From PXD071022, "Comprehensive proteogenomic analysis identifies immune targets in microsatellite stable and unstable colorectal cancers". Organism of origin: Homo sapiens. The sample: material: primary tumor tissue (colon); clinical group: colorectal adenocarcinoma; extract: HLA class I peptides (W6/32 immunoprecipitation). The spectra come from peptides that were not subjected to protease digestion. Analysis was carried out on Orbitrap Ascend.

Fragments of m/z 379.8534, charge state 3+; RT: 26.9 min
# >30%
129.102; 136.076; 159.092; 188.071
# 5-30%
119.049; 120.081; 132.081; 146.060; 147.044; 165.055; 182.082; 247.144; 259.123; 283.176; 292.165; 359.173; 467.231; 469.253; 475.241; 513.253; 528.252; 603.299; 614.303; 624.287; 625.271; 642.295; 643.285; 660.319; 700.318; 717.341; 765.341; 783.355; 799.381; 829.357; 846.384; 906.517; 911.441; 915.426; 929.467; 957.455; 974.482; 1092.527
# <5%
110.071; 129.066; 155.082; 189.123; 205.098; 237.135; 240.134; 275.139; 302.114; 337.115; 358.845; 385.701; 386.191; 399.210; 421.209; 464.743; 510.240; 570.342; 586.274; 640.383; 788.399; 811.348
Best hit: YKEGGQRNW, 0.99
Molecular formula: C50H72N16O15
Calculated monoisotopic mass: 1136.5363 Da
Cleavages seen: 7 of 8
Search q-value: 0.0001
Observed mass: 1136.538 Da
Annotated peaks:
  136.076 imm. Y
  159.092 imm. W
  974.482 y8
  717.341 y6
  957.455 y8-NH3
  846.384 y7
  259.123 b5-H2O++
  475.241 y3
  829.357 y7-NH3
  700.318 y6-NH3
  292.165 b2
  660.319 y5
  359.173 y6++
  603.299 y4
  467.231 b8++
  399.210 internal QRN
  275.139 b2-NH3
  586.274 y4-NH3
  302.114 y2-NH3
  205.098 y1
  421.209 b3